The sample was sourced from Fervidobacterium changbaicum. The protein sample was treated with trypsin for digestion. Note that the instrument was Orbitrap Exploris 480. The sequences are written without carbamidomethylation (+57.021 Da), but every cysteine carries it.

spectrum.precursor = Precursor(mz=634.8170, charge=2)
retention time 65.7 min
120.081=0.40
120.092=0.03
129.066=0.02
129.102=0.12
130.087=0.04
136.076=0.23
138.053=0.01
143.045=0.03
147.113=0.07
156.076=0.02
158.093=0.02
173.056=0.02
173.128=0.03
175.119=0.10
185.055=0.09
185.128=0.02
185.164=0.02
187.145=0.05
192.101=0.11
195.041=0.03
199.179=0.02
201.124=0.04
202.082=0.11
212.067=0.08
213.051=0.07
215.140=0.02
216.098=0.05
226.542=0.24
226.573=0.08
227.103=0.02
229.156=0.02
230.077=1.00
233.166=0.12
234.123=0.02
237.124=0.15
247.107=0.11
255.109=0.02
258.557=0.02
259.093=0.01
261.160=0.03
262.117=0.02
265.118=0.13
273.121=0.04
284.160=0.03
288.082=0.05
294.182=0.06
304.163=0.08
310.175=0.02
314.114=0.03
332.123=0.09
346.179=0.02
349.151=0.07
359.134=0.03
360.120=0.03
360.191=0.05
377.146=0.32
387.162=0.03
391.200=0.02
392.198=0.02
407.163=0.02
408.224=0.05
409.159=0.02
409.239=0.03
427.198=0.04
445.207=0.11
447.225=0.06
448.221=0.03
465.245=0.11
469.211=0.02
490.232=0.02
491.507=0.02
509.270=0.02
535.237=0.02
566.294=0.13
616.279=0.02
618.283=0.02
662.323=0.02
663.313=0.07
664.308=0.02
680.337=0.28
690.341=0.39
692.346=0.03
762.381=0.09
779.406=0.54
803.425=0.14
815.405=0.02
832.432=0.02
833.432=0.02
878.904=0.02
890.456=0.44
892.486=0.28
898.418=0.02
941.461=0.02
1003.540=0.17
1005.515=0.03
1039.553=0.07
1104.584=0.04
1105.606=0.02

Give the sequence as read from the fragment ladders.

Precursor m/z = 634.8170, charge = 2+, neutral mass = 1267.619 Da.

The y series goes from the C-terminus, and its starting value is water plus a proton (19.018):
y1 147.113: +128.095 = K
y2 294.182: +147.069 = F
y3 408.224: +114.042 = N
y4 465.245: +57.021 = G
y5 566.294: +101.049 = T
y6 680.337: +114.043 = N
y7 779.406: +99.069 = V
y8 892.486: +113.080 = L/I
y9 1039.553: +147.067 = F
Final y -> MH+: 229.07 = a gap (could be D + N, in either order)

b ions: N-terminus first, starting mass one proton (1.007):
b2 230.077: +229.070 = a gap (could be D + N, in either order)
b3 377.146: +147.069 = F
b4 490.232: +113.086 = L/I

What the steps support is <229.070>FLVNTGNFK; they leave the rest open. Leu and Ile weigh the same, so both are written L.

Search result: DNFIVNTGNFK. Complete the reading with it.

DN accounts for the 229.070 gap (calc. 229.070).
The peptide's calculated mass is 1267.620 Da.

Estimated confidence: very strong
Assigned peaks:
  147.113 y1+
  294.182 y2+
  408.224 y3+
  465.245 y4+
  566.294 y5+
  680.337 y6+
  779.406 y7+
  892.486 y8+
  1039.553 y9+
  230.077 b2+
  377.146 b3+
  490.232 b4+
  129.102 y1-H2O+
  130.087 y1-NH3+
  391.200 y3-NH3+
  448.221 y4-NH3+
  662.323 y6-H2O+
  663.313 y6-NH3+
  762.381 y7-NH3+
  212.067 b2-H2O+
  213.051 b2-NH3+
  359.134 b3-H2O+
  360.120 b3-NH3+
  202.082 a2+
  349.151 a3+
  216.098 NT internal
  233.166 FI-CO internal
  234.123 NF-CO internal
  255.109 NTG-H2O internal
  261.160 FI internal
  262.117 NF internal
  273.121 NTG internal
  387.162 NTGN internal
  120.081 Imm-F